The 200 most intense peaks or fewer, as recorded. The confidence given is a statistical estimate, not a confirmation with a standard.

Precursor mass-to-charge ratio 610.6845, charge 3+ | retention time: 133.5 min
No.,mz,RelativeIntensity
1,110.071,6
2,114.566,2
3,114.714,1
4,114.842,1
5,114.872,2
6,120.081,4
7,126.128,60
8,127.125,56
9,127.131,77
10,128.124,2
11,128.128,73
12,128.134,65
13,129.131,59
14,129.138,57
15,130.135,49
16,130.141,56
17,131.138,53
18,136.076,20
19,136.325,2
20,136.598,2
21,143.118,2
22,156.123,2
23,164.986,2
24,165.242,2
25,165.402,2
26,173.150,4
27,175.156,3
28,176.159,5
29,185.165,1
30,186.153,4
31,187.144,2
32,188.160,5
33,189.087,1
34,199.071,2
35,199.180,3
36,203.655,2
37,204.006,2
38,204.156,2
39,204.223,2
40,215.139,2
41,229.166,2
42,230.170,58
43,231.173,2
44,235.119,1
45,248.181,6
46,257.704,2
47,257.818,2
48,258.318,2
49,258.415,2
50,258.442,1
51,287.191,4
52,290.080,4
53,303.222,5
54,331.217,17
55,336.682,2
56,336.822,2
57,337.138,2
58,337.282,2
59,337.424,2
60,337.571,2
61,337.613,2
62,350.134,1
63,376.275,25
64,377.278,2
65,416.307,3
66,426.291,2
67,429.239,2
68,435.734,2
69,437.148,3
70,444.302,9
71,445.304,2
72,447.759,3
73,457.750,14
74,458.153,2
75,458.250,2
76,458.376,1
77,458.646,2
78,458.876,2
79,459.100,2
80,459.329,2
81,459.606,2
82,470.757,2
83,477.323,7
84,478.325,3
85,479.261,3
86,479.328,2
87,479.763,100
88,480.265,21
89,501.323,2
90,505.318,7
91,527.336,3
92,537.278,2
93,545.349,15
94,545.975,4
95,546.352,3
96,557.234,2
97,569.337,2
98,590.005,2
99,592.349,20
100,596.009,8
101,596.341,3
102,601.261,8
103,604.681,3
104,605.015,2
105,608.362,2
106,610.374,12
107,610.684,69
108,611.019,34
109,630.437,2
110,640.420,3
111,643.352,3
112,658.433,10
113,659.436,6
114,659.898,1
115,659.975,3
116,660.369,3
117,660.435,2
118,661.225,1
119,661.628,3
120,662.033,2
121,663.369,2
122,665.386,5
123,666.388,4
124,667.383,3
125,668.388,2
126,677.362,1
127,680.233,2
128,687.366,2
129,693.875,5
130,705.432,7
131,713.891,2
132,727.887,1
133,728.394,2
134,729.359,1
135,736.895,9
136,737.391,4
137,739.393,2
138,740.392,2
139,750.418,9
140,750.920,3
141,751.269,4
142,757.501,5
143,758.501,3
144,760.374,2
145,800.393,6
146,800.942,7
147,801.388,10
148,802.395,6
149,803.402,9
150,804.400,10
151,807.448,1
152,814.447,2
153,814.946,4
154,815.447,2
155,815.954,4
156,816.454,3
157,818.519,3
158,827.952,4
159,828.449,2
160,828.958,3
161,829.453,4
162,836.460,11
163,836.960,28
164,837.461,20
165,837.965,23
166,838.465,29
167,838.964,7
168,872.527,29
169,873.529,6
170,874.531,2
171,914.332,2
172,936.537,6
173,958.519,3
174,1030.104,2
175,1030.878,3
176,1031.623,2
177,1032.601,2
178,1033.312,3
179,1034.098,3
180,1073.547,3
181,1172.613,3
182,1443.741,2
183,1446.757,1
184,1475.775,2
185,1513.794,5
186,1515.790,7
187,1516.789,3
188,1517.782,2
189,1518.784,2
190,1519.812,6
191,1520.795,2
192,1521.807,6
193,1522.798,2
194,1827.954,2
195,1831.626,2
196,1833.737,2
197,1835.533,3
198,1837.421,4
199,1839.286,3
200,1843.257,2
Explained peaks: -
Leading candidate: not identified
Neutral mass: 1829.032 Da

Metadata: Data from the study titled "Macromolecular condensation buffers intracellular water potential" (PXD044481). The origin of the sample is Mus musculus. Sample details: material: primary lung fibroblasts; tmt channels: control, hypoosmotic, hyperosmotic, low temperature, high temperature (duplicates) mixed in one run. Cleavage enzyme: trypsin. Spectra were acquired by HCD fragmentation; the instrument was Q Exactive.